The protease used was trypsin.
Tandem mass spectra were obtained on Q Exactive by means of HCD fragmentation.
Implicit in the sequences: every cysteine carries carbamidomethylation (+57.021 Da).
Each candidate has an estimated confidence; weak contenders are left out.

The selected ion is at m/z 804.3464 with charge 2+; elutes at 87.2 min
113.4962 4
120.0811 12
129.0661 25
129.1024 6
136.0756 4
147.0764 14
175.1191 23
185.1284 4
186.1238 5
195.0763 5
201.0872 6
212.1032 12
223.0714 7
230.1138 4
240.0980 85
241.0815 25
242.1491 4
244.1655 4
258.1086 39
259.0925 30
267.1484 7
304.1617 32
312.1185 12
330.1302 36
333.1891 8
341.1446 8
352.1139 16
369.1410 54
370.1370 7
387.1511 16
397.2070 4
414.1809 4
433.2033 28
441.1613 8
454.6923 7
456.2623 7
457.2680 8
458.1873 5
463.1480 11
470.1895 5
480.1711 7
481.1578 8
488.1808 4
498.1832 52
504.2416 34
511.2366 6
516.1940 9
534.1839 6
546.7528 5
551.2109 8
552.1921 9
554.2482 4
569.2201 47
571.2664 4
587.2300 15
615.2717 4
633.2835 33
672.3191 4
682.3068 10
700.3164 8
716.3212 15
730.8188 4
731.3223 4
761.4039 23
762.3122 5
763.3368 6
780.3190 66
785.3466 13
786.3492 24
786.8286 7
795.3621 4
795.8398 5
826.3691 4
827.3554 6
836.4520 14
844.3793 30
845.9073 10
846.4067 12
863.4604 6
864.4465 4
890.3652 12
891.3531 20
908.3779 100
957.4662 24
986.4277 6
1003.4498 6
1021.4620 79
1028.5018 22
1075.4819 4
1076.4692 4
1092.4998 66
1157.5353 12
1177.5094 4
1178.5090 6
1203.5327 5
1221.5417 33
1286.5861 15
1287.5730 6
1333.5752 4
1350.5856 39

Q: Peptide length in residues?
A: 13 residues.

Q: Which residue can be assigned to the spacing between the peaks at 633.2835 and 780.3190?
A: It works out to 147.0355, which fits methionine (M) with oxidation (residue mass 147.0354).

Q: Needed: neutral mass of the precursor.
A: 1606.678 Da, where the mass equals 2 times (m/z − 1.00728).

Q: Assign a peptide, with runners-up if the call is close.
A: EQEEALQM[Oxidation]EAEER
Confidence in the match: 0.99

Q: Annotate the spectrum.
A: {"908.3779": "y7", "240.0980": "b2-H2O", "1021.4620": "y8", "780.3190": "y6", "1092.4998": "y9", "369.1410": "b3-H2O", "498.1832": "b4-H2O", "569.2201": "b5-H2O", "258.1086": "b2", "1350.5856": "y11", "330.1302": "internal EEA", "504.2416": "y4", "1221.5417": "y10", "633.2835": "y5", "304.1617": "y2", "259.0925": "internal EE", "844.3793": "y7-CH4SO", "433.2033": "y3", "241.0815": "b2-NH3", "957.4662": "y8-CH4SO", "175.1191": "y1", "1028.5018": "y9-CH4SO", "891.3531": "y7-NH3", "387.1511": "b3", "716.3212": "y6-CH4SO", "1286.5861": "y11-CH4SO", "587.2300": "b5", "312.1185": "internal EEA-H2O", "890.3652": "y7-H2O", "682.3068": "b6-H2O", "516.1940": "b4", "700.3164": "b6", "454.6923": "y7^2+", "201.0872": "internal EA", "511.2366": "y8^2+", "1003.4498": "y8-H2O", "546.7528": "y9^2+", "762.3122": "y6-H2O", "1203.5327": "y10-H2O", "458.1873": "internal QEEA", "795.8398": "parent-NH3^2+", "672.3191": "a6", "731.3223": "y12-H2O^2+ isotope", "230.1138": "a2", "730.8188": "y12-H2O^2+", "242.1491": "internal LQ", "615.2717": "y5-H2O", "1075.4819": "y9-NH3", "185.1284": "internal AL"}

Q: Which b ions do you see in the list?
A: b2, b3, b4, b5 and b6.

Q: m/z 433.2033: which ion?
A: The signal at m/z 433.2033 is annotated y3: the last 3 residues (EER), charge 1+.

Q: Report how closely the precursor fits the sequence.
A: The mass error is +0.1 ppm, as the calculated m/z is 804.3463.

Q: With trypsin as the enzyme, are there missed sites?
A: None present.